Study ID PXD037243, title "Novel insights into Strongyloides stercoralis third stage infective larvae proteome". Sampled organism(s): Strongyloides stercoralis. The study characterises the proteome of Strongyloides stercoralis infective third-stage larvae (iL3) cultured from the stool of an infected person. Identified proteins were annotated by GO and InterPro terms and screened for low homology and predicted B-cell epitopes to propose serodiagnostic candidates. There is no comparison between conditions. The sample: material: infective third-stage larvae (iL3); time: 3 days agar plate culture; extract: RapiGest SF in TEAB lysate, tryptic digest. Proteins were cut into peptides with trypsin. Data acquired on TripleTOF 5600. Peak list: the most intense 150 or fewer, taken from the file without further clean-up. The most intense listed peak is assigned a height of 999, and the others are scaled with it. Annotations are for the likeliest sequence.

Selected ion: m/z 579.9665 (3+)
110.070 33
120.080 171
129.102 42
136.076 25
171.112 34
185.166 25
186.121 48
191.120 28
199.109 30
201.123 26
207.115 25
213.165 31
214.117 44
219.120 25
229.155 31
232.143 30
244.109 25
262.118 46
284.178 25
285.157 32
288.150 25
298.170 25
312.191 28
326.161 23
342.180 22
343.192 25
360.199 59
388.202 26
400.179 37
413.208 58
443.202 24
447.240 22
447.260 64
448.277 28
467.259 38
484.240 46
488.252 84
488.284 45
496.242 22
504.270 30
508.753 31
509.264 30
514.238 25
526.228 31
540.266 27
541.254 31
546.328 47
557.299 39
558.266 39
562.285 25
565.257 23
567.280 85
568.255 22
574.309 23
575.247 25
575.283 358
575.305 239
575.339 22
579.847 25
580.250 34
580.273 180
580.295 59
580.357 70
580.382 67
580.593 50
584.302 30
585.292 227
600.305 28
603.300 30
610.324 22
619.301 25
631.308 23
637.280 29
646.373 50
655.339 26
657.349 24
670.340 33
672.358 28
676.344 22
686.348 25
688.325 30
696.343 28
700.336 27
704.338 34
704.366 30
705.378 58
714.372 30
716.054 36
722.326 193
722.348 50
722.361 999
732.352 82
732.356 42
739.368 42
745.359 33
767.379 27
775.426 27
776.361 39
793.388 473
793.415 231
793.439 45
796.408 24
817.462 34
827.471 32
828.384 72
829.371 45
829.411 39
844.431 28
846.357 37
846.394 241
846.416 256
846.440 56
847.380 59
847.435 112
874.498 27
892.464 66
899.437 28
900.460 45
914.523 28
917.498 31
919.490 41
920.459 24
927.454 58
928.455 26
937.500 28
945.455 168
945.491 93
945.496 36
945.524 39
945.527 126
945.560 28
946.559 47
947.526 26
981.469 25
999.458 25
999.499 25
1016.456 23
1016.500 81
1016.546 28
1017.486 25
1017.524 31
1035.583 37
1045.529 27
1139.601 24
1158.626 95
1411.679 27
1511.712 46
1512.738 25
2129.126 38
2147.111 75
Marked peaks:
- y2 +GR, 232.143
- y3 +Q, 360.199
- y4 +Q, 488.252
- y5 +S, 575.283
- y5++, 288.150
- y6 +F, 722.361
- y7 +A, 793.388
- y8 +V, 892.464
- b2 +TP, 199.109
- b3 +I, 312.191
- b6 +SDA, 585.292
- b7 +F, 732.356
- b8 +N, 846.394
- b9 +V, 945.455
- b10 +A, 1016.500
- y5-NH3, 558.266
- y6-H2O, 704.338
- y7-NH3, 776.361
- y7-H2O++, 388.202
- b5-H2O, 496.242
- b6-H2O, 567.280
- b8-H2O, 828.384
- b8-NH3, 829.371
- b9-H2O, 927.454
- b10-NH3, 999.458
- a2, 171.112
- internal IS, 201.123
- internal FN, 262.118
- internal PISDA, 484.240
- internal PISDAF, 631.308
- imm(F), 120.080
- b9-H2O isotope, 928.455
Peptide call: TPISDAFNVAFSQQGR
Probability correct: 90%
Could also be: none
Elemental formula: C76H116N22O25; Calculated monoisotopic mass: 1736.8482 Da; Order not fixed by the main ion series: T1-P2, S4-A6, G15-R16
Probably mixed in: NVADIASDLLK, 2+, precursor 579.83. Ions: b2 214.117, b3 285.157, b4 400.179, y5 575.339, b6 584.302, y6 646.373, y9 945.524